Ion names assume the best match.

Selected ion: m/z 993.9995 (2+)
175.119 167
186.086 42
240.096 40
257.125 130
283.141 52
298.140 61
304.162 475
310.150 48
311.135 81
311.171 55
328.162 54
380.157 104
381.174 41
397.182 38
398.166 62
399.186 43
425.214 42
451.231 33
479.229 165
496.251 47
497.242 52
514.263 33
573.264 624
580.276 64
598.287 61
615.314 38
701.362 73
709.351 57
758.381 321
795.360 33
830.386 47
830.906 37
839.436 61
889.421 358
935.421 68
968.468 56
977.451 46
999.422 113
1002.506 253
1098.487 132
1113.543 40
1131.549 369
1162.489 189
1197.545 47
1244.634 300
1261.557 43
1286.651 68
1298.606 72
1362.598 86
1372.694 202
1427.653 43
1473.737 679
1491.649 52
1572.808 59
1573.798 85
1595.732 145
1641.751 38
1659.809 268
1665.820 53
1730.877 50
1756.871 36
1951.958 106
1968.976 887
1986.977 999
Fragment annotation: 175.119 y(1), 186.086 b(2), 240.096 b(3)-NH3, 257.125 b(3), 304.162 y(2), 310.150 b(4)-H2O, 311.135 b(4)-NH3, 328.162 b(4), 397.182 b(5)-H2O, 398.166 b(5)-NH3, 496.251 b(6)-H2O, 514.263 b(6), 573.264 y(5), 598.287 b(7)-NH3, 615.314 b(7), 701.362 y(6), 758.381 y(7), 889.421 y(8), 968.468 b(10)-NH3, 1002.506 y(9), 1113.543 y(10)-H2O, 1131.549 y(10), 1244.634 y(11), 1286.651 b(13), 1372.694 y(12), 1473.737 y(13), 1572.808 y(14), 1573.798 y(14) iso1, 1665.820 b(17)-H2O, 1730.877 y(16)
Candidate: QGAASVTQLEIMGKPGDER (0.99)
Modifications: none
Chemical formula: C82H139N25O30S
Mass error: +0.2 ppm
Explained intensity: 53%
Backbone bonds with an ion: 15 of 18
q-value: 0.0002
Taxon: Streptomyces rimosus
Observed mass: 1985.984 Da

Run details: In terms of species, the sample is from Streptomyces rimosus subsp. rimosus. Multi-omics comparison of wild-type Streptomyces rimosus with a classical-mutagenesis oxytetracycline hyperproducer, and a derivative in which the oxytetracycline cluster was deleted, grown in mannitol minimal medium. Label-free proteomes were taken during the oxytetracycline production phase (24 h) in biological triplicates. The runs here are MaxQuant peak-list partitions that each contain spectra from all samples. Proteolytic enzyme: trypsin. Mass spectrometer used: Q Exactive HF. Processing: isotope clusters collapsed and converted to charge 1; other peaks left as measured.